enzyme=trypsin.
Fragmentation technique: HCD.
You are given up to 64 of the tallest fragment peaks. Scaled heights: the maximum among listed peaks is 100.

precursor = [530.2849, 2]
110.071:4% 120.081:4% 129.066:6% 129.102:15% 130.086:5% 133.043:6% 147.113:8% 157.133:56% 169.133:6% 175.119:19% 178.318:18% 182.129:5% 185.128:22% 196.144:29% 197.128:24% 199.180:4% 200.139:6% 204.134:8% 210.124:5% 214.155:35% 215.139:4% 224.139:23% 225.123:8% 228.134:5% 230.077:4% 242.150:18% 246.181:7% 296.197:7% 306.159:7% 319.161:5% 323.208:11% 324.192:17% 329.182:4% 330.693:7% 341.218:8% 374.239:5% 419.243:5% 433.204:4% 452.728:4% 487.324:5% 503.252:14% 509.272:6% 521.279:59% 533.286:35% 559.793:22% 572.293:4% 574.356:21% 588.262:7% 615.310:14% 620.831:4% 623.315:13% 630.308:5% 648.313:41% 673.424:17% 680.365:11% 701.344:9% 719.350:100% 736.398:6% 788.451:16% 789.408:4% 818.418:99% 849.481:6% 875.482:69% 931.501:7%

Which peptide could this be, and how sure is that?
QLVADNLMR
Match probability: 99%

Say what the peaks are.
175.119: y1, 200.139: internal NL-CO, 214.155: a2, 224.139: b2-H2O, 225.123: b2-NH3, 228.134: internal NL, 230.077: internal DN, 242.150: b2, 306.159: y2, 323.208: b3-H2O, 324.192: b3-NH3, 341.218: b3, 419.243: y3, 509.272: b5-H2O, 521.279: parent-H2O²⁺, 533.286: y4, 623.315: b6-H2O, 630.308: y5-H2O, 648.313: y5, 701.344: y6-H2O, 719.350: y6, 736.398: b7-H2O, 818.418: y7, 931.501: y8
Probably mixed in: ALSDVSLQVK/2 at m/z 530.31, with 147.113: y1, 185.128: b2, 246.181: y2, 374.239: y3, 487.324: y4, 574.356: y5, 673.424: y6, 788.451: y7, 875.482: y8